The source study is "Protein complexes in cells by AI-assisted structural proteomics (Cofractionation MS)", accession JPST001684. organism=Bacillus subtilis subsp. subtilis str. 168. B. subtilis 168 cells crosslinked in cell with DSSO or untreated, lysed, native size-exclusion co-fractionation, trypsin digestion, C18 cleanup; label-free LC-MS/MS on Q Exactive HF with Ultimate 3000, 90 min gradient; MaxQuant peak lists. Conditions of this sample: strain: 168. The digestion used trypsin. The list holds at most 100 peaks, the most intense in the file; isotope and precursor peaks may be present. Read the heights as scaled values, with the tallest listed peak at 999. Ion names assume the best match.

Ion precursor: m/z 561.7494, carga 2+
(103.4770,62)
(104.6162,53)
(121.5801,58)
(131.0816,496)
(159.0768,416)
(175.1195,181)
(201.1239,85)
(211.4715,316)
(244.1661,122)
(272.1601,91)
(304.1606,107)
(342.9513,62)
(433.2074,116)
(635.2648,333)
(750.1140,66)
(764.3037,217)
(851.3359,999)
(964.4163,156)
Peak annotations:
| m/z | ion |
|---|---|
| 131.0816 | a2 |
| 159.0768 | b2 |
| 175.1195 | y1 |
| 201.1239 | internal LS |
| 244.1661 | a3 |
| 272.1601 | b3 |
| 304.1606 | y2 |
| 433.2074 | y3 |
| 635.2648 | y5 |
| 764.3037 | y6 |
| 851.3359 | y7 |
| 964.4163 | y8 |
Likeliest peptide: SALSESDEER (prob. 0.99)
Theoretical neutral mass: 1121.4837 Da
Source protein: Chromosome partition protein Smc (smc, P51834)
Taxon: Bacillus subtilis
Neutral mass: 1121.484 Da
Residues the ladder does not order: S1-A2, S6-D7